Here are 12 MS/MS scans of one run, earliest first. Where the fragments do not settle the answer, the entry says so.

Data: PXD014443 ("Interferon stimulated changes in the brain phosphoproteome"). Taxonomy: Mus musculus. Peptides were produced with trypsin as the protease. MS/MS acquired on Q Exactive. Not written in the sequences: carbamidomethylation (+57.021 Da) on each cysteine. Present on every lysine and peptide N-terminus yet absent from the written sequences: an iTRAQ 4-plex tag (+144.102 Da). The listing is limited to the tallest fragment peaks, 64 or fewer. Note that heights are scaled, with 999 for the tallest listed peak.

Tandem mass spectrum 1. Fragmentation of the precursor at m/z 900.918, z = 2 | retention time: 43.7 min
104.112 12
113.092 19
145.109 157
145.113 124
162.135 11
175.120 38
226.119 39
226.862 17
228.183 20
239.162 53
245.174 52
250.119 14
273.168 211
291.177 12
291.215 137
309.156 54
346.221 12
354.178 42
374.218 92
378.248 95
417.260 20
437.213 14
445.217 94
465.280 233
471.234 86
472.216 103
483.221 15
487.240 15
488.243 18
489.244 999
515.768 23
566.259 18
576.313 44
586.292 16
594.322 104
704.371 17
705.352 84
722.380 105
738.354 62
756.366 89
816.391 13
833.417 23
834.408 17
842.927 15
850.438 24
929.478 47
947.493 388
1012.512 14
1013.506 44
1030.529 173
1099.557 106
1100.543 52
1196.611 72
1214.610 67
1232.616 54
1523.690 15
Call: QTDPST[Phospho]PQQESSK
Confidence: fairly confident
Neutral mass: 1799.821 Da
Assignments: [(145.109, "whole tag"), (226.119, "int(PQ)"), (245.174, "a1"), (273.168, "b1"), (291.215, "y1"), (346.221, "a2"), (354.178, "int(PQQ)"), (374.218, "b2"), (378.248, "y2"), (465.280, "y3"), (471.234, "b3-H2O"), (472.216, "b3-NH3"), (483.221, "int(PQQE)"), (489.244, "b3"), (515.768, "y8-H3PO4++"), (576.313, "y4-H2O"), (586.292, "b4"), (594.322, "y4"), (704.371, "y5-H2O"), (705.352, "y5-NH3"), (722.380, "y5"), (756.366, "b6-H3PO4"), (833.417, "y6-NH3"), (850.438, "y6"), (929.478, "y7-H2O"), (947.493, "y7"), (1030.529, "y8-H3PO4"), (1214.610, "y10-H3PO4")]

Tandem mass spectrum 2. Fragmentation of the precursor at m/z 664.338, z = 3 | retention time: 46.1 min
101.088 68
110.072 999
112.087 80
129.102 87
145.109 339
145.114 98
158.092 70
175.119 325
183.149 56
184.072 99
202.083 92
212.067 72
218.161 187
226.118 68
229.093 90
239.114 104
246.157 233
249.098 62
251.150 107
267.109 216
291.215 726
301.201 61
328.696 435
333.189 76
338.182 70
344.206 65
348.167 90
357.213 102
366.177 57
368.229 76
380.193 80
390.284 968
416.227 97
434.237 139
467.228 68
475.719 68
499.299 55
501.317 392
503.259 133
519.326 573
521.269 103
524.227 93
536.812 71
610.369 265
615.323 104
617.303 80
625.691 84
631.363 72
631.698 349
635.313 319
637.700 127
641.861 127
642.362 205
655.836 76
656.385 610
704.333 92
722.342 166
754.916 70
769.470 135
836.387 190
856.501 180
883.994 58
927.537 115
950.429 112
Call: TSTSNSNNNASLHEVK
Confidence: confident
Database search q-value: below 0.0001
Neutral mass: 1989.992 Da
Assignments: [(110.072, "imm H"), (145.109, "whole tag"), (184.072, "int(SN-H2O)"), (202.083, "int(SN)"), (218.161, "a1"), (229.093, "int(NN)"), (239.114, "int(HE-CO)"), (246.157, "b1"), (249.098, "int(HE-H2O)"), (251.150, "int(LH)"), (267.109, "int(HE)"), (291.215, "y1"), (328.696, "y4++"), (333.189, "b2"), (338.182, "int(SLH)"), (348.167, "int(HEV-H2O)"), (366.177, "int(HEV)"), (380.193, "int(LHE)"), (390.284, "y2"), (416.227, "b3-H2O"), (434.237, "b3"), (467.228, "int(SLHE)"), (501.317, "y3-H2O"), (503.259, "b4-H2O"), (519.326, "y3"), (521.269, "b4"), (617.303, "b5-H2O"), (635.313, "b5"), (656.385, "y4"), (704.333, "b6-H2O"), (722.342, "b6"), (769.470, "y5"), (836.387, "b7"), (856.501, "y6"), (927.537, "y7"), (950.429, "b8")]

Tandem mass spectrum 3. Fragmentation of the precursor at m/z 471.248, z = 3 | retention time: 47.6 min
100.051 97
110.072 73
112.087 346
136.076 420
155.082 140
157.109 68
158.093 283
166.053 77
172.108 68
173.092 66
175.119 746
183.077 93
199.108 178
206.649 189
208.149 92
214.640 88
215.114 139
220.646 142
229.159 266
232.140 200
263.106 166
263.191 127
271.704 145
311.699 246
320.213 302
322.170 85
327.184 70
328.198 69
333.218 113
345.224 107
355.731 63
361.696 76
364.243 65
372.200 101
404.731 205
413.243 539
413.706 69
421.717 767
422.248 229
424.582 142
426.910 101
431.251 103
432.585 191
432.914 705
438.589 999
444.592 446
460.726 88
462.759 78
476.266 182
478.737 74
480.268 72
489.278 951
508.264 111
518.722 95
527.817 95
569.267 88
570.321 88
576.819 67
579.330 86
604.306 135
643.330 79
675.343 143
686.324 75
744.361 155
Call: RRLS[Phospho]ADGSLGR
Confidence: confident
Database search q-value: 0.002
Neutral mass: 1410.722 Da
Assignments: [(112.087, "imm R-NH3"), (157.109, "y1-H2O"), (158.093, "y1-NH3"), (175.119, "y1"), (215.114, "y2-NH3"), (220.646, "b2-NH3++"), (229.159, "b2++"), (232.140, "y2"), (320.213, "b4-H3PO4++"), (328.198, "y3-NH3"), (345.224, "y3"), (355.731, "b5-H3PO4++"), (413.243, "b6-H3PO4++"), (438.589, "parent-H3PO4+++"), (489.278, "y5"), (570.321, "b10-H3PO4++"), (604.306, "y6"), (675.343, "y7"), (744.361, "y8-H3PO4")]

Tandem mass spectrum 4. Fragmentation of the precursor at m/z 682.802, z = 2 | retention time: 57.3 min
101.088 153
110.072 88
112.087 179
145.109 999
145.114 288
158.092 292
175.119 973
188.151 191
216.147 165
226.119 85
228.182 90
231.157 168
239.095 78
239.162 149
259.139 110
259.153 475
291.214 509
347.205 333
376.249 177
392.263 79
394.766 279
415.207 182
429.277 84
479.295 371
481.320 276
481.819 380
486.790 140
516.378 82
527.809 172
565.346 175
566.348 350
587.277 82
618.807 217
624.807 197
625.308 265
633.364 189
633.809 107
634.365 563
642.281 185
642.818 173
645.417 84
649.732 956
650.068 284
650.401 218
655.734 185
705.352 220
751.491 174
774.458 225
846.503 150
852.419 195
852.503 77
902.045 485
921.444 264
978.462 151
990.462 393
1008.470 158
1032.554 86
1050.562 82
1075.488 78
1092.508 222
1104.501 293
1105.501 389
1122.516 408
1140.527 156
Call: NSS[Phospho]FTQEATR
Confidence: fairly confident
Lower-ranked matches: NS[Phospho]SFTQEATR - doubtful
Neutral mass: 1363.589 Da
Assignments for the leading candidate: [(112.087, "imm R-NH3"), (145.109, "whole tag"), (158.092, "y1-NH3"), (175.119, "y1"), (231.157, "a1"), (259.139, "y2-NH3"), (259.153, "b1"), (347.205, "y3"), (415.207, "b3-H3PO4"), (587.277, "y5-NH3"), (633.809, "parent-H3PO4++"), (705.352, "y6"), (852.419, "y7"), (921.444, "y8-H3PO4"), (1008.470, "y9-H3PO4"), (1092.508, "b9-H3PO4")]

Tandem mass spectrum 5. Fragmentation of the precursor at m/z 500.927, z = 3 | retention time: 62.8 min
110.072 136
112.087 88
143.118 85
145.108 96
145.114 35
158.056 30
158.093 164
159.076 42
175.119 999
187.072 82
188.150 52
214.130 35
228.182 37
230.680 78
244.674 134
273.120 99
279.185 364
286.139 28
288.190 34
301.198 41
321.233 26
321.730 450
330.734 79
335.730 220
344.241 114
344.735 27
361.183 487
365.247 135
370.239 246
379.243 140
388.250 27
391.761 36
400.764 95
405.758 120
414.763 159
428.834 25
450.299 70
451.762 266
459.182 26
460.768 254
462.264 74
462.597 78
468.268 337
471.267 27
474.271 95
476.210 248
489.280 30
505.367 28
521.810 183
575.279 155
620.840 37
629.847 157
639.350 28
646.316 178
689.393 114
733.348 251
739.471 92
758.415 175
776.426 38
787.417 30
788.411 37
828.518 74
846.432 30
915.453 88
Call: AKS[Phospho]LSAVDADR
Confidence: confident
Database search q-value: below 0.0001
Neutral mass: 1499.759 Da
Assignments: [(112.087, "imm R-NH3"), (145.108, "whole tag"), (158.093, "y1-NH3"), (159.076, "int(SA)"), (175.119, "y1"), (187.072, "int(DA)"), (188.150, "a1"), (244.674, "b2++"), (273.120, "y2-NH3"), (279.185, "b3-H3PO4++"), (286.139, "int(AVD)"), (335.730, "b4-H3PO4++"), (361.183, "y3"), (379.243, "b5-H3PO4++"), (414.763, "b6-H3PO4++"), (459.182, "y4-NH3"), (468.268, "parent-H3PO4+++"), (476.210, "y4"), (521.810, "b8-H3PO4++"), (575.279, "y5"), (646.316, "y6"), (733.348, "y7"), (828.518, "b6-H3PO4"), (846.432, "y8"), (915.453, "y9-H3PO4")]

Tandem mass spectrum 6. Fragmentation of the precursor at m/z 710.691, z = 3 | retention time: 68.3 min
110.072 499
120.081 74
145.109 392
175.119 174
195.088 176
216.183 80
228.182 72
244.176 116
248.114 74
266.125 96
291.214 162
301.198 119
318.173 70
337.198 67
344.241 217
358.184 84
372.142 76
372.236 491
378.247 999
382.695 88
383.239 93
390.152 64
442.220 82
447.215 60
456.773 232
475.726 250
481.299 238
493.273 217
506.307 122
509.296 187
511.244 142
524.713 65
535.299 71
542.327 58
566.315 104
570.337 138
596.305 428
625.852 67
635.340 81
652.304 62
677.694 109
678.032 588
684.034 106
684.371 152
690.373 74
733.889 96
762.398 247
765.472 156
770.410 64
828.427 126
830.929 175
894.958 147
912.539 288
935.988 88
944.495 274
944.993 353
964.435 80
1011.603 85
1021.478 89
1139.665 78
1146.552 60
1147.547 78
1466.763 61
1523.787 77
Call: VGAHGS[Phospho]EEGAVFKDSK
Confidence: confident
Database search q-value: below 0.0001
Neutral mass: 2129.051 Da
Assignments: [(110.072, "imm H"), (120.081, "imm F"), (145.109, "whole tag"), (195.088, "int(HG)"), (216.183, "a1"), (244.176, "b1"), (266.125, "int(GAH)"), (291.214, "y1"), (301.198, "b2"), (318.173, "b6-H3PO4++"), (344.241, "a3"), (372.236, "b3"), (378.247, "y2"), (382.695, "b7-H3PO4++"), (383.239, "y4++"), (447.215, "b8-H3PO4++"), (456.773, "y5++"), (475.726, "b9-H3PO4++"), (481.299, "a4"), (493.273, "y3"), (506.307, "y6++"), (509.296, "b4"), (511.244, "b10-H3PO4++"), (524.713, "b9++"), (535.299, "int(FKD)"), (566.315, "b5"), (570.337, "y8++"), (625.852, "y9-H2O++"), (635.340, "b6-H3PO4"), (678.032, "parent-H3PO4+++"), (690.373, "y10-H2O++"), (733.889, "y11-H3PO4++"), (762.398, "y12-H3PO4++"), (765.472, "y4"), (770.410, "b13-H3PO4++"), (830.929, "y13-H3PO4++"), (894.958, "y15-H3PO4++"), (912.539, "y5"), (1011.603, "y6"), (1021.478, "b10-H3PO4"), (1139.665, "y8"), (1466.763, "y11-H3PO4"), (1523.787, "y12-H3PO4")]

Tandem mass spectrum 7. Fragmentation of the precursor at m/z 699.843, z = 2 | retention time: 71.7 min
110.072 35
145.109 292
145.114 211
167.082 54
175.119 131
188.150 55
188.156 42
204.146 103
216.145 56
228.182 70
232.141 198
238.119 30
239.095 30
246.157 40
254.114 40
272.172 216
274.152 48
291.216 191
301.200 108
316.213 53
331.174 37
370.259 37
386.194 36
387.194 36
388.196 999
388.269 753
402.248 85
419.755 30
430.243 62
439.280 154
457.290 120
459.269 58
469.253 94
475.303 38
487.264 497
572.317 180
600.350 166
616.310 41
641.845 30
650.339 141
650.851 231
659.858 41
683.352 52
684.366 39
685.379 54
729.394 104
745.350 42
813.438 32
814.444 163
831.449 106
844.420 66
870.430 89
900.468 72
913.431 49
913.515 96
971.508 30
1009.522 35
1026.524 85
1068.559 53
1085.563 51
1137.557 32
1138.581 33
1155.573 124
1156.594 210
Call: AGDVLEDS[Phospho]PK
Confidence: confident
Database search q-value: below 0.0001
Neutral mass: 1397.671 Da
Assignments: [(145.109, "whole tag"), (188.150, "a1"), (216.145, "b1"), (291.216, "y1"), (370.259, "y2-H2O"), (388.196, "b3"), (388.269, "y2"), (457.290, "y3-H3PO4"), (459.269, "a4"), (469.253, "b4-H2O"), (487.264, "b4"), (572.317, "y4-H3PO4"), (600.350, "b5"), (650.851, "parent-H3PO4++"), (729.394, "b6"), (814.444, "y6-H3PO4"), (844.420, "b7"), (913.515, "y7-H3PO4"), (1085.563, "y9-H3PO4")]

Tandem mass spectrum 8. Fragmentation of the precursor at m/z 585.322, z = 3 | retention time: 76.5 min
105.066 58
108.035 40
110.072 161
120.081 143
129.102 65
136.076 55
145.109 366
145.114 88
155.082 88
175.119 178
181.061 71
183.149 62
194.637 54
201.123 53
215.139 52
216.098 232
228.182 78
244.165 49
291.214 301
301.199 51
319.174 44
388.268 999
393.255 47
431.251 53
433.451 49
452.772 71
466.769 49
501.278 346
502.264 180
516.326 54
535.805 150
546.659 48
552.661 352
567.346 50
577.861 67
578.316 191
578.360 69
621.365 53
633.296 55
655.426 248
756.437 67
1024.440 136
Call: LEDKSAS[Phospho]PGLPK
Confidence: confident
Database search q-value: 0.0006
Neutral mass: 1752.944 Da
Assignments: [(145.109, "whole tag"), (155.082, "int(PG)"), (194.637, "y2++"), (291.214, "y1"), (388.268, "y2"), (431.251, "b5++"), (466.769, "b6++"), (501.278, "b7-H3PO4++"), (502.264, "b3"), (552.661, "parent-H3PO4+++"), (577.861, "y9-H3PO4++"), (578.316, "b9-H3PO4++"), (578.360, "y9-H3PO4++ isotope"), (655.426, "y5")]

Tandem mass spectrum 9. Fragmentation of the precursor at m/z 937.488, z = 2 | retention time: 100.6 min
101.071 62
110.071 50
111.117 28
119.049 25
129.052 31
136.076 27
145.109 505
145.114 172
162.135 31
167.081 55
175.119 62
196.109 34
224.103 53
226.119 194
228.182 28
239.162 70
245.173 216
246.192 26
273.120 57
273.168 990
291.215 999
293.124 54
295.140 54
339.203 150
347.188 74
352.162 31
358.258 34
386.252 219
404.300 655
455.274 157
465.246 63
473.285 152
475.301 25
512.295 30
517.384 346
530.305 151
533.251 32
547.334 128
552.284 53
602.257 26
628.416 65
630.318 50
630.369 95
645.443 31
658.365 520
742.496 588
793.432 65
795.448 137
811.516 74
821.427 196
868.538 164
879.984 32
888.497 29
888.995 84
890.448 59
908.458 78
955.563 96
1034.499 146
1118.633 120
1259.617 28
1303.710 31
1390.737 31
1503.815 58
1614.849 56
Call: QISGQYSGS[Phospho]PQLLK
Confidence: confident
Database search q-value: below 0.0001
Neutral mass: 1872.961 Da
Assignments: [(101.071, "imm Q"), (136.076, "imm Y"), (145.109, "whole tag"), (226.119, "int(PQ)"), (245.173, "a1"), (273.120, "int(SGQ)"), (273.168, "b1"), (291.215, "y1"), (339.203, "int(PQL)"), (358.258, "a2"), (386.252, "b2"), (404.300, "y2"), (455.274, "b3-H2O"), (473.285, "b3"), (512.295, "b4-H2O"), (517.384, "y3"), (530.305, "b4"), (628.416, "y4-NH3"), (630.369, "a5"), (645.443, "y4"), (658.365, "b5"), (742.496, "y5"), (793.432, "a6"), (811.516, "y6-H3PO4"), (821.427, "b6"), (868.538, "y7-H3PO4"), (888.497, "parent-H3PO4++"), (890.448, "b7-H2O"), (908.458, "b7"), (955.563, "y8-H3PO4"), (1034.499, "b9-H3PO4"), (1118.633, "y9-H3PO4"), (1259.617, "b11-H3PO4"), (1303.710, "y11-H3PO4"), (1390.737, "y12-H3PO4")]

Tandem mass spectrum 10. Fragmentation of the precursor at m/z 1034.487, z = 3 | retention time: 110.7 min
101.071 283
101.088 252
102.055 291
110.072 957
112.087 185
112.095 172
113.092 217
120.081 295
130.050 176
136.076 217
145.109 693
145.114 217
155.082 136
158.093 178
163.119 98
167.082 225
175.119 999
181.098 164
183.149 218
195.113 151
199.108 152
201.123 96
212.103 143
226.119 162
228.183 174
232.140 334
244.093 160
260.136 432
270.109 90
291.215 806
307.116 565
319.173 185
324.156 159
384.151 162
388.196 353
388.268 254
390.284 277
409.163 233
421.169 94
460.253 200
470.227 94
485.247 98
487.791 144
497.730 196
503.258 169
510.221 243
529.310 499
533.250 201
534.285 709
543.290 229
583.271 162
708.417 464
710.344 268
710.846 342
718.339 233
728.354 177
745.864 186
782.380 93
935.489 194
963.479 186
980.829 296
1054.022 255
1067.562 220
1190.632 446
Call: DQPPEADGQELPLEASDPESRS[Phospho]PLSGR
Confidence: leaning
Lower-ranked matches: DQPPEADGQELPLEASDPES[Phospho]RSPLSGR - doubtful
Neutral mass: 3100.439 Da
Assignments for the leading candidate: [(101.071, "imm Q"), (102.055, "imm E"), (112.087, "imm R-NH3"), (145.109, "whole tag"), (158.093, "y1-NH3"), (175.119, "y1"), (232.140, "y2"), (244.093, "int(ADG)"), (260.136, "b1"), (319.173, "y3"), (324.156, "int(PPE)"), (388.196, "b2"), (470.227, "y8++"), (485.247, "b3"), (510.221, "int(PPEAD)"), (529.310, "y5"), (534.285, "y10-H3PO4++"), (583.271, "y10++"), (782.380, "b6"), (1054.022, "y20-H3PO4++"), (1067.562, "y10-H3PO4")]

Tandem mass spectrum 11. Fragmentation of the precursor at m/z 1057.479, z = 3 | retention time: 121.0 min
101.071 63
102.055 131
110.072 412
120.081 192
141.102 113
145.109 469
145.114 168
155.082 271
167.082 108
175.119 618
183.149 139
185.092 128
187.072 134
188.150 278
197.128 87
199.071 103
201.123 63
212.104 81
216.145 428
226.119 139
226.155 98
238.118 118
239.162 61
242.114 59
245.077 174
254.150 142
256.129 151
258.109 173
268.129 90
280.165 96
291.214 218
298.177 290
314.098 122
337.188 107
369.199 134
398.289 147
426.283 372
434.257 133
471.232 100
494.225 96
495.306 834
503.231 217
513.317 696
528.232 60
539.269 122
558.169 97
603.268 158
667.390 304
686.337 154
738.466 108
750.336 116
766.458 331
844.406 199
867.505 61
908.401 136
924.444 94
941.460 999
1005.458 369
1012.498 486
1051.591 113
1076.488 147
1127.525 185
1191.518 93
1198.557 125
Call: APLSPGVTT[Phospho]TLTDDEDAADAPGTFSM[Oxidation]GHR
Confidence: tentative
Lower-ranked matches: APLSPGVTTT[Phospho]LTDDEDAADAPGTFSM[Oxidation]GHR - doubtful; APLSPGVTTTLT[Phospho]DDEDAADAPGTFSM[Oxidation]GHR - doubtful
Neutral mass: 3169.415 Da
Assignments for the leading candidate: [(102.055, "imm E"), (110.072, "imm H"), (120.081, "imm F"), (145.109, "whole tag"), (155.082, "int(PG)"), (167.082, "int(SP-H2O)"), (175.119, "y1"), (185.092, "int(SP)"), (187.072, "int(DA)"), (188.150, "a1"), (201.123, "int(LS)"), (216.145, "b1"), (226.119, "int(APG)"), (238.118, "int(PGT-H2O)"), (242.114, "int(SPG)"), (245.077, "int(DE)"), (254.150, "int(PGV)"), (256.129, "int(PGT)"), (258.109, "int(DAA)"), (280.165, "int(PLS-H2O)"), (298.177, "int(PLS)"), (369.199, "y3"), (398.289, "a3"), (426.283, "b3"), (471.232, "y9-CH4SO++"), (494.225, "y9-H2O++"), (495.306, "b4-H2O"), (503.231, "y9++"), (513.317, "b4"), (539.269, "y5-CH4SO"), (603.268, "y5"), (667.390, "b6"), (686.337, "y6-CH4SO"), (738.466, "a7"), (750.336, "y6"), (766.458, "b7"), (844.406, "y8-CH4SO"), (867.505, "b8"), (908.401, "y8"), (941.460, "y9-CH4SO"), (1005.458, "y9"), (1012.498, "y10-CH4SO"), (1051.591, "b10-H3PO4"), (1076.488, "y10"), (1127.525, "y11-CH4SO"), (1191.518, "y11"), (1198.557, "y12-CH4SO")]

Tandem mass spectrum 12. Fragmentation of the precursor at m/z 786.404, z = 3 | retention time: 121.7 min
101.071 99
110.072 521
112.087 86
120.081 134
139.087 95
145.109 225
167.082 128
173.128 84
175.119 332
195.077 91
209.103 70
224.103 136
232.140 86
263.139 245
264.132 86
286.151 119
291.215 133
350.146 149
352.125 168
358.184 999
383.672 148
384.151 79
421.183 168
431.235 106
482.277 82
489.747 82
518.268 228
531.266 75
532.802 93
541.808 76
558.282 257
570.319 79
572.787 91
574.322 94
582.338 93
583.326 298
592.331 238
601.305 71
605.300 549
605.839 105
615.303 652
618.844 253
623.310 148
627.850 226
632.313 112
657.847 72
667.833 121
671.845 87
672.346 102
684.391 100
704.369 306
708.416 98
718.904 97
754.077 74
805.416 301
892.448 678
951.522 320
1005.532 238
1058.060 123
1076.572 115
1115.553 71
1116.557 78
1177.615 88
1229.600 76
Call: SGS[Phospho]PGRVLTTTALSTVSSGAQR
Confidence: confident
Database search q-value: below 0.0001
Neutral mass: 2356.190 Da
Assignments: [(101.071, "imm Q"), (112.087, "imm R-NH3"), (145.109, "whole tag"), (175.119, "y1"), (232.140, "b1"), (286.151, "y2-NH3"), (358.184, "b3-H3PO4"), (383.672, "b6++"), (431.235, "y4"), (489.747, "b8++"), (518.268, "y5"), (531.266, "b9-H2O++"), (541.808, "b10-H3PO4++"), (592.331, "b11-H3PO4++"), (605.300, "y6"), (627.850, "b12-H3PO4++"), (632.313, "b11-H2O++"), (667.833, "b12-H2O++"), (684.391, "b13-H3PO4++"), (704.369, "y7"), (805.416, "y8"), (892.448, "y9"), (951.522, "y19++"), (1005.532, "y10"), (1076.572, "y11"), (1177.615, "y12")]